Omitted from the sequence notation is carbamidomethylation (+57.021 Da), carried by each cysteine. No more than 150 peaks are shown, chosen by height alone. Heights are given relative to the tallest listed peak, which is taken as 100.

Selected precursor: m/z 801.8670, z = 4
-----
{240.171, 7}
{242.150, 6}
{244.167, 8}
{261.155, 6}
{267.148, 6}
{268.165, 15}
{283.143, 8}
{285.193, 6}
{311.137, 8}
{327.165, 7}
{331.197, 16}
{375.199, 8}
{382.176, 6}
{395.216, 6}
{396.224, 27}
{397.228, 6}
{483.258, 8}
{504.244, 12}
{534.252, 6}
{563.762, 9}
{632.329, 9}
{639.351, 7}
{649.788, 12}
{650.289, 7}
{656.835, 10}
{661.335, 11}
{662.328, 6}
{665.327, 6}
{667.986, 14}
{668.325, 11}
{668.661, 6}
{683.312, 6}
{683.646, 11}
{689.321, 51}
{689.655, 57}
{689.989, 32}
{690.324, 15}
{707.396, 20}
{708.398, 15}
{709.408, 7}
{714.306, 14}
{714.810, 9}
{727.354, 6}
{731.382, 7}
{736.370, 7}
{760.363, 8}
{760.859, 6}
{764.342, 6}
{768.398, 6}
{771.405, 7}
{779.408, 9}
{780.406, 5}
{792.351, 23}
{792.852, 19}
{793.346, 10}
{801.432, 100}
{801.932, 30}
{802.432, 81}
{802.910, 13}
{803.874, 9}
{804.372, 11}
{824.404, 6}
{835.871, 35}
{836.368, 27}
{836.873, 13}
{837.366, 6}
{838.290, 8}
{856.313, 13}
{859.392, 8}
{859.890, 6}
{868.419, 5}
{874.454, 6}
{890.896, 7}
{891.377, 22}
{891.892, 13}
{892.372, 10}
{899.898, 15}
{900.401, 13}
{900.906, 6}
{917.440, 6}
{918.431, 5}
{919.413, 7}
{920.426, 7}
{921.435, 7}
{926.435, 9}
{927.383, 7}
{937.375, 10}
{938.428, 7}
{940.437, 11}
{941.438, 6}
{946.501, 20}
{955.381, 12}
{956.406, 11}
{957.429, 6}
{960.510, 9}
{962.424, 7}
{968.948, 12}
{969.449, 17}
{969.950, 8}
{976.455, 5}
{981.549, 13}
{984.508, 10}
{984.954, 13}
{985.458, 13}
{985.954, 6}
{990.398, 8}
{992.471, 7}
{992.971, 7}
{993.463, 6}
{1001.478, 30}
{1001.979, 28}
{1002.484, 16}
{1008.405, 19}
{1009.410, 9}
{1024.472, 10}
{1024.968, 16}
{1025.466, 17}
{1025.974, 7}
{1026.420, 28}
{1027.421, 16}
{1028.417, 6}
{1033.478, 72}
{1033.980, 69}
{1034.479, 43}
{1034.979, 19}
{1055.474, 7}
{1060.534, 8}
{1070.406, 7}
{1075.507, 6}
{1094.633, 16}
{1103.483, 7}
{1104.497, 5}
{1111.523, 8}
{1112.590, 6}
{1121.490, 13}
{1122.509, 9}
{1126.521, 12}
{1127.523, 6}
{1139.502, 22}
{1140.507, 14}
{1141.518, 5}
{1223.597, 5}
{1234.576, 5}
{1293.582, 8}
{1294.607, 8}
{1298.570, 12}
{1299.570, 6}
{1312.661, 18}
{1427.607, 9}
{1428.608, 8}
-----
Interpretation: GGSTGYDM[+15.9949]AVALPGLQSGVEGDAEM[+15.9949]FKENNK
How sure: 99%
PTMs: oxidation on M8 and oxidation on M25
Theoretical neutral mass: 3203.4387 Da
Bonds covered: 19 of 30
Protein match: Manganese stabilising protein (PsbO, D8LG03)
Position in protein: 239-269
Ion assignments:
m/z 261.155: y2
m/z 375.199: y3
m/z 504.244: y4
m/z 632.329: y5
m/z 779.408: y6
m/z 926.435: y7
m/z 1055.474: y8
m/z 1126.521: y9
m/z 563.762: y9^2+
m/z 1298.570: y11
m/z 649.788: y11^2+
m/z 1427.607: y12
m/z 714.306: y12^2+
m/z 792.351: y14^2+
m/z 835.871: y15^2+
m/z 899.898: y16^2+
m/z 984.954: y18^2+
m/z 1033.478: y19^2+
m/z 689.321: y19^3+
m/z 856.313: b9
m/z 955.381: b10
m/z 1026.420: b11
m/z 1139.502: b12
m/z 1293.582: b14
m/z 1234.576: y11-CH4SO
m/z 803.874: y15-CH4SO^2+
m/z 890.896: y16-H2O^2+
m/z 891.377: y16-NH3^2+
m/z 1001.478: y19-CH4SO^2+
m/z 1024.472: y19-H2O^2+
m/z 1024.968: y19-NH3^2+
m/z 937.375: b10-H2O
m/z 962.424: b11-CH4SO
m/z 1008.405: b11-H2O
m/z 1075.507: b12-CH4SO
m/z 1121.490: b12-H2O
m/z 927.383: a10
m/z 242.150: internal-LQ
m/z 268.165: internal-LPG
m/z 396.224: internal-PGLQ
m/z 483.258: internal-PGLQS
m/z 397.228: internal-PGLQ isotope
m/z 650.289: y11^2+ isotope
m/z 689.655: y19^3+ isotope
m/z 689.989: y19^3+ 2nd isotope
m/z 690.324: y19^3+ 3rd isotope
m/z 714.810: y12^2+ isotope
m/z 780.406: y6 isotope
m/z 792.852: y14^2+ isotope
m/z 804.372: y15-CH4SO^2+ isotope
m/z 836.368: y15^2+ isotope
m/z 836.873: y15^2+ 2nd isotope
m/z 900.401: y16^2+ isotope
m/z 900.906: y16^2+ 2nd isotope
m/z 985.458: y18^2+ isotope
m/z 985.954: y18^2+ 2nd isotope
m/z 1001.979: y19-CH4SO^2+ isotope
m/z 1002.484: y19-CH4SO^2+ 2nd isotope
m/z 1009.410: b11-H2O isotope
m/z 1025.466: y19-NH3^2+ isotope
m/z 1025.974: y19-NH3^2+ 2nd isotope
m/z 1027.421: b11 isotope
m/z 1028.417: b11 2nd isotope
m/z 1033.980: y19^2+ isotope
m/z 1034.479: y19^2+ 2nd isotope
m/z 1034.979: y19^2+ 3rd isotope
m/z 1127.523: y9 isotope
m/z 1140.507: b12 isotope
m/z 1141.518: b12 2nd isotope
m/z 1299.570: y11 isotope
m/z 1428.608: y12 isotope

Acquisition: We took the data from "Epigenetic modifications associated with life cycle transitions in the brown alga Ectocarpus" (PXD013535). The sample derives from Ectocarpus siliculosus. The sample: strain: Ec32; material: histones from isolated nuclei; extract: acid-extracted histones, SDS-PAGE gel band, protease digest. Proteins were subjected to digestion with trypsin. For these measurements the instrument was Q Exactive HF-X and fragmentation was done by HCD.